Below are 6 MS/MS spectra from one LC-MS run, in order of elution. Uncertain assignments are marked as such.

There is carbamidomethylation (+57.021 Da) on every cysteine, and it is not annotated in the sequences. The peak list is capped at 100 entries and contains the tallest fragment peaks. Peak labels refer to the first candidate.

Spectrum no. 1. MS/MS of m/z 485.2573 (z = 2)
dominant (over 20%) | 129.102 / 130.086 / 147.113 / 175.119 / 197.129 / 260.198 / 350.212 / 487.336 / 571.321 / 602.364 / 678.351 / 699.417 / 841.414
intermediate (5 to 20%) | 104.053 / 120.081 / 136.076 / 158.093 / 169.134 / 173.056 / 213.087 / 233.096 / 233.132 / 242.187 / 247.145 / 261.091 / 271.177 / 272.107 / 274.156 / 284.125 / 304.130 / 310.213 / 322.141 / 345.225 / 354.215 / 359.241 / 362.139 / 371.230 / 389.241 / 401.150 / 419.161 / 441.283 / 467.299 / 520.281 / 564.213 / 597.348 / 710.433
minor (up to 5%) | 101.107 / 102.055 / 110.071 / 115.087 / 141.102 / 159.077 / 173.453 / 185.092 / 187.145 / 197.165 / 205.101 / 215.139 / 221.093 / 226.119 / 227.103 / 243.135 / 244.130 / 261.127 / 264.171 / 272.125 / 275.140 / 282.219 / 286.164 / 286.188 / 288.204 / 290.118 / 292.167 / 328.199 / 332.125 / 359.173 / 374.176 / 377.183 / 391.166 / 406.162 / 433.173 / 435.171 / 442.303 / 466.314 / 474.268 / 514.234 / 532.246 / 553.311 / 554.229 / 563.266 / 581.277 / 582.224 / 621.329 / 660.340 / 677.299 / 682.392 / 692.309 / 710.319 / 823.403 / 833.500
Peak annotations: y(1) +K 147.113; y(2) +L 260.198; y(3) +E 389.241; y(4) +M 520.281; y(5) +T 621.329; y(6) +G 678.351; y(7) +Y 841.414; b(2) +KY 292.167; b(5) +GTM 581.277; b(6) +E 710.319; b(7) +L 823.403; y(1)-H2O 129.102; y(1)-NH3 130.086; y(2)-H2O 242.187; y(3)-H2O 371.230; y(6)-H2O 660.340; b(2)-H2O 274.156; b(2)-NH3 275.140; b(5)-H2O 563.266; b(6)-H2O 692.309; a(1) 101.107; a(2) 264.171; int. GTM-H2O 272.107; int. GTM 290.118; int. YGT-H2O 304.130; int. YGT 322.141; int. TME 362.139; int. MEL 374.176; int. GTME 419.161; Imm-E 102.055; Imm-M 104.053; Imm-Y 136.076
Interpretation: KYGTMELK
Chance of being right: 0.99
Molecular formula: C43H72N10O13S; Mass error: -0.1 ppm; Protein match: Glutathione hydrolase proenzyme (ggt, D5REB7); Residues: 135-142; Precursor neutral mass: 968.500 Da; Residues whose order the peaks leave open: none

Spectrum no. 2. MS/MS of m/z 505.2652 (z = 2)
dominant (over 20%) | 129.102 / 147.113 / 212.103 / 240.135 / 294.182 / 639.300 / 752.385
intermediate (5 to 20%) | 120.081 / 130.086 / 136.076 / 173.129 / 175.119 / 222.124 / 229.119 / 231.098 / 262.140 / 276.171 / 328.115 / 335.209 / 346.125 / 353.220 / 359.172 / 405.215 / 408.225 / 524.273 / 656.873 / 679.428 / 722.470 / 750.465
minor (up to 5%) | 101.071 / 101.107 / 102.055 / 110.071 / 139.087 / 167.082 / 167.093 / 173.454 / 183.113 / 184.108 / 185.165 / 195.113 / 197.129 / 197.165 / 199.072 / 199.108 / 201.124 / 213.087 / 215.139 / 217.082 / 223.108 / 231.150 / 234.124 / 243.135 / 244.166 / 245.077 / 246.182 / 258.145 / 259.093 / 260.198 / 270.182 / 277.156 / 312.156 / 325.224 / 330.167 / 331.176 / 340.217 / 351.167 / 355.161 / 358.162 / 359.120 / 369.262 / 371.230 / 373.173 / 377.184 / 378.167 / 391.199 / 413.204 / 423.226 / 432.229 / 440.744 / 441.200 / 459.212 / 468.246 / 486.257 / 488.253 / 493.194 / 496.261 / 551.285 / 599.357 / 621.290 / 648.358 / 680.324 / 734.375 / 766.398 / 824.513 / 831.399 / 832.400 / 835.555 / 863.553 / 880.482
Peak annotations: y(1) +K 147.113; y(2) +F 294.182; y(3) +E 423.226; y(4) +T 524.273; y(5) +D 639.300; y(6) +I 752.385; y(7) +K 880.482; y(7) 2+ 440.744; b(2) +EK 258.145; b(3) +I 371.230; b(4) +D 486.257; y(1)-H2O 129.102; y(1)-NH3 130.086; y(2)-H2O 276.171; y(2)-NH3 277.156; y(3)-H2O 405.215; y(5)-H2O 621.290; y(6)-H2O 734.375; y(7)-NH3 2+ 432.229; b(2)-H2O 240.135; b(3)-H2O 353.220; b(4)-H2O 468.246; a(1) 102.055; p-H2O 2+ 496.261; int. DT-H2O 199.072; int. ID-CO 201.124; int. TE-H2O 213.087; int. DT 217.082; int. ID 229.119; int. TE 231.098; int. IDT-H2O 312.156; int. DTE-H2O 328.115; int. IDT 330.167; int. DTE 346.125; int. TEF 378.167; int. IDTE 459.212; int. DTEF 493.194; Imm-K 101.107; Imm-F 120.081
Interpretation: EKIDTEFK
Chance of being right: 0.99
Molecular formula: C45H72N10O16; Mass error: +3.0 ppm; Protein match: DNA gyrase subunit A (gyrA, D5RE79); Residues: 433-440; Precursor neutral mass: 1008.516 Da; Residues whose order the peaks leave open: none

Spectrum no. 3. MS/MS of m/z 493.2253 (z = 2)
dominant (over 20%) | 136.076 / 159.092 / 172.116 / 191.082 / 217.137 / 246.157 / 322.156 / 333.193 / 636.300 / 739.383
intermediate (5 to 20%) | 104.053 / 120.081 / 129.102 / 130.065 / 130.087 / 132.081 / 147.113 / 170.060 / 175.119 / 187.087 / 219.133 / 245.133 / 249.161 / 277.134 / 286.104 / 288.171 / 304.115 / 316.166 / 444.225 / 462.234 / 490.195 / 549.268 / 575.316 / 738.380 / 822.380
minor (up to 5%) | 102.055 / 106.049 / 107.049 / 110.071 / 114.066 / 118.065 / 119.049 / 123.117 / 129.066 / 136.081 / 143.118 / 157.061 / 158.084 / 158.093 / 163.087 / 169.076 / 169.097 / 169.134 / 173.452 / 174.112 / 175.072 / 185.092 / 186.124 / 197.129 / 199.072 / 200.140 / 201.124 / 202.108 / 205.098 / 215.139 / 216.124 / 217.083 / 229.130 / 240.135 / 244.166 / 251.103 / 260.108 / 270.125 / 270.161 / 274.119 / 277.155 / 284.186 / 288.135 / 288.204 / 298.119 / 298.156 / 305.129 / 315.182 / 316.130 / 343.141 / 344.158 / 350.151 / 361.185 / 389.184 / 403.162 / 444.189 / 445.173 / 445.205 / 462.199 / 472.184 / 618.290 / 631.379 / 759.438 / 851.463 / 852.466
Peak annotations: y(1) +K 147.113; y(2) +W 333.193; y(3) +E 462.234; y(4) +S 549.268; y(5) +S 636.300; y(6) +W 822.380; b(2) +YW 350.151; y(1)-H2O 129.102; y(1)-NH3 130.087; y(2)-H2O 315.182; y(2)-NH3 316.166; y(3)-H2O 444.225; y(3)-NH3 445.205; y(5)-H2O 618.290; a(2) 322.156; int. SSE-H2O 286.104; int. SSE 304.115; int. SEW 403.162; int. WSSE 490.195; Imm-E 102.055; Imm-Y 136.076; Imm-W 159.092
Interpretation: YWSSEWK
Chance of being right: 0.99
Molecular formula: C48H60N10O13; Mass error: +1.9 ppm; Protein match: Putative cysteine--tRNA ligase (HMPREF0397_0698, D5RBW3); Residues: 267-273; Precursor neutral mass: 984.436 Da; Residues whose order the peaks leave open: none
Likely co-fragmented peptide: MIYLTDAR/2 at m/z 491.76, with y(1) 175.119; b(2) 245.133; y(2) 246.157; y(3) 361.185; y(5) 575.316; y(6) 738.380; y(7) 851.463

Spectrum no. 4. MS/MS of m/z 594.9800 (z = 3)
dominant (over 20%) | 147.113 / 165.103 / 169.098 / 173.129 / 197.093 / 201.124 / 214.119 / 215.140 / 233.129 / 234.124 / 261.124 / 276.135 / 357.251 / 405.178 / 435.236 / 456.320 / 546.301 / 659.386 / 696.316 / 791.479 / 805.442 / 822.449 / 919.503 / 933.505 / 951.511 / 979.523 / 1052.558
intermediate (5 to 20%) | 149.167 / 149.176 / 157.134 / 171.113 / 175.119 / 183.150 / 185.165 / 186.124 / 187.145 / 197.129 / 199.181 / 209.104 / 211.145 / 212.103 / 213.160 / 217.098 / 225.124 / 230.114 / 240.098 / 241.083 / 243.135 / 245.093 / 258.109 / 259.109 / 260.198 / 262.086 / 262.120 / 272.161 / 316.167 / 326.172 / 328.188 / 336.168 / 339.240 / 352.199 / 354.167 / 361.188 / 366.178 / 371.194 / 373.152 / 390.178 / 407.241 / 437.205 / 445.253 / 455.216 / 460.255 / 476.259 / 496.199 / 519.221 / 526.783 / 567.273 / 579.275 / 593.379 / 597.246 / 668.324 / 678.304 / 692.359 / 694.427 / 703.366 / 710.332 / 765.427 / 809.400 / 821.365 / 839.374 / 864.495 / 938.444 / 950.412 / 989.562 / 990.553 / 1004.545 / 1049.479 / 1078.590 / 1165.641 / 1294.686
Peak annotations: y(1) +K 147.113; y(2) +L 260.198; y(3) +P 357.251; y(4) +V 456.320; y(5) +H 593.379; y(6) +T 694.427; y(7) +P 791.479; y(8) +C 951.511; y(8) 2+ 476.259; y(9) +T 1052.558; y(9) 2+ 526.783; y(10) +L 1165.641; y(11) +E 1294.686; b(2) +VN 214.119; b(3) +F 361.188; y(3)-H2O 339.240; y(8)-H2O 933.505; y(12)-NH3 2+ 703.366; b(2)-NH3 197.093; a(2) 186.124; int. PTH 336.168; int. QEL 371.194; int. NFQ 390.178; int. FQE 405.178; int. PTHV 435.236; int. CPTH 496.199; int. NFQE 519.221
Interpretation: VNFQELTCPTHVPLK
Chance of being right: 0.50
Could also be: VNFQELTCPTHVPIK 0.50
Precursor neutral mass: 1781.918 Da
Likely co-fragmented peptide: LGVPYITVNGR/2 at m/z 594.84, with b(2) 171.113; y(1) 175.119; y(4) 445.253; y(5) 546.301; y(6) 659.386; y(7) 822.449; y(8) 919.503

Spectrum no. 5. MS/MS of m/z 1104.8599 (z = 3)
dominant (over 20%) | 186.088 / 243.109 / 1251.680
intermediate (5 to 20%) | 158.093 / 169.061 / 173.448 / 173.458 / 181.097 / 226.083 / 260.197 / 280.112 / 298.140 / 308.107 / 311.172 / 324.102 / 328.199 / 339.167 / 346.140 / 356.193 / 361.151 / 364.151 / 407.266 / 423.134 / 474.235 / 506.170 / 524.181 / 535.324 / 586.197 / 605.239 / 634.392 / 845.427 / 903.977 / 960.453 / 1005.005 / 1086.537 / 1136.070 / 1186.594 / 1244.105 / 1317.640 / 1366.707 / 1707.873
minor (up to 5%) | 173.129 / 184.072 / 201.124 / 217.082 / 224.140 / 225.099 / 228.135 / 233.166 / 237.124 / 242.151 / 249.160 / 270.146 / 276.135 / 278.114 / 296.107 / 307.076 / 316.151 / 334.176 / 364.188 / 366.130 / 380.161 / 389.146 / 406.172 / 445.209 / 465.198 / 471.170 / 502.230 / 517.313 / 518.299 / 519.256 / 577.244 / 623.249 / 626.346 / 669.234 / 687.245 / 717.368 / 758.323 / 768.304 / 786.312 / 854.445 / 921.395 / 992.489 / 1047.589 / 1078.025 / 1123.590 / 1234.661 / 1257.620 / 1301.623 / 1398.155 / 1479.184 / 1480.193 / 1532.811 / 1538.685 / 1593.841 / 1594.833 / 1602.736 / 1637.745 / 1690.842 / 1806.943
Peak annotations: y(2) +IK 260.197; y(3) +F 407.266; y(4) +Q 535.324; y(5) +V 634.392; y(8) +RQE 1047.589; y(10) +GF 1251.680; y(10) 2+ 626.346; y(11) +D 1366.707; y(13) +NL 1593.841; y(14) +N 1707.873; y(14) 2+ 854.445; y(15) +V 1806.943; y(15) 2+ 903.977; y(17) 2+ +SD 1005.005; y(18) 2+ +Y 1086.537; y(19) 2+ +V 1136.070; y(20) 2+ +T 1186.594; y(21) 2+ +D 1244.105; y(22) 2+ +F 1317.640; y(24) 2+ +YC 1479.184; b(2) +NA 186.088; b(3) +G 243.109; b(4) +I 356.193; b(5) +Y 519.256; y(4)-H2O 517.313; y(4)-NH3 518.299; y(10)-NH3 1234.661; y(14)-NH3 1690.842; y(14)-H2O 2+ 845.427; y(18)-NH3 2+ 1078.025; b(2)-NH3 169.061; b(3)-H2O 225.099; b(3)-NH3 226.083; b(4)-NH3 339.167; b(5)-NH3 502.230; a(2) 158.093; a(4) 328.199; int. TV-CO 173.129; int. TV 201.124; int. DT 217.082; int. NL 228.135; int. AGI 242.151; int. QF 276.135; int. CF-CO 280.112; int. YC-CO 296.107; int. DTV-H2O 298.140; int. CF 308.107; int. DTV 316.151; int. YC 324.102; int. GIY 334.176; int. FDT-H2O 346.140; int. FDT 364.151; int. TVY 364.188; int. YSD 366.130; int. CFD 423.134; int. VYSD 465.198; int. YCF 471.170; int. CFDT 524.181; int. YCFD 586.197; y(13) iso1 1594.833
Interpretation: NAGIYCFDTVYSDVNNLDGFRQEVQFIK
Chance of being right: 0.99
Molecular formula: C148H218N38O47S; Mass error: +0.6 ppm; Protein match: Citrate lyase subunit beta (citE, D5RB16); Residues: 188-215; Precursor neutral mass: 3311.558 Da; Residues whose order the peaks leave open: N1-A2, S12-D13, N16-L17, G19-F20, R21-E23, I27-K28

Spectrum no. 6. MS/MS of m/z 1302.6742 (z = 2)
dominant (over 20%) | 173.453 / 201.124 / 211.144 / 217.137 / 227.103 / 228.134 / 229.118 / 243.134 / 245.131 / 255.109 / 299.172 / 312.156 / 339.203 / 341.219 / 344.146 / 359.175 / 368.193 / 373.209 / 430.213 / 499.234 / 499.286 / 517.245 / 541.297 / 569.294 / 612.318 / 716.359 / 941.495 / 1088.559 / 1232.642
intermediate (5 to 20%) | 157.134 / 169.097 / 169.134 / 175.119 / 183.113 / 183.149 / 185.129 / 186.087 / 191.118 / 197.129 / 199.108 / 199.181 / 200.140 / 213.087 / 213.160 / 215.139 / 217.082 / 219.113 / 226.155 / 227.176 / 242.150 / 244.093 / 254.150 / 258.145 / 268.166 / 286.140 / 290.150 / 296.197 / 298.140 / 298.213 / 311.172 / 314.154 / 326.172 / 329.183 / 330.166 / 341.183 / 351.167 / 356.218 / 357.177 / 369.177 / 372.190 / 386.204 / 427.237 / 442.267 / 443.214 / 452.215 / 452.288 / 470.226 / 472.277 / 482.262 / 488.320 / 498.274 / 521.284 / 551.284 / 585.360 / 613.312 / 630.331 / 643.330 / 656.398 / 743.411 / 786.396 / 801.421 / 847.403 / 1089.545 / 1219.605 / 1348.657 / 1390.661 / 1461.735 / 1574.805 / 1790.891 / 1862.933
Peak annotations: y(3) +PEK 373.209; y(4) +V 472.277; y(8) 941.495; y(9) +F 1088.559; y(10) +M 1219.605; y(11) +E 1348.657; y(12) +I 1461.735; y(13) +I 1574.805; y(15) +SE 1790.891; b(2) +MI 245.131; b(3) +N 359.175; b(4) +A 430.213; b(5) +S 517.245; b(6) +L 630.331; b(7) +I 743.411; y(2)-H2O 258.145; b(5)-H2O 499.234; b(6)-H2O 612.318; a(2) 217.137; int. LIA 298.213; int. INA 299.172; int. SEI-H2O 312.156; int. EVP 326.172; int. SEI 330.166; int. PKD 341.183; int. DEV 344.146; int. EII 356.218; int. INAS 386.204; int. PKDE 470.226; int. PKDEV 569.294
Interpretation: MINASLIASEIIEMFPKDEVPEK
Chance of being right: 0.99
Molecular formula: C116H190N26O37S2; Mass error: +4.3 ppm; Protein match: Peptidase T (pepT, P58794); Residues: 237-259; Precursor neutral mass: 2603.334 Da; Residues whose order the peaks leave open: M1-I2, S9-E10, P16-E19, P21-K23

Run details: The analysed material came from Fusobacterium nucleatum subsp. nucleatum ATCC 23726. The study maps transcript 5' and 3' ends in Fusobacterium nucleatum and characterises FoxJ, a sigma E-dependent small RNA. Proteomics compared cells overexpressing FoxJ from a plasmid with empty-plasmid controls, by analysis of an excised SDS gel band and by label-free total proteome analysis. The sample: strain: ATCC 23726; material: cells; genome: NZ_CP028109.1. Digested with trypsin. Instrument: Orbitrap Fusion, HCD.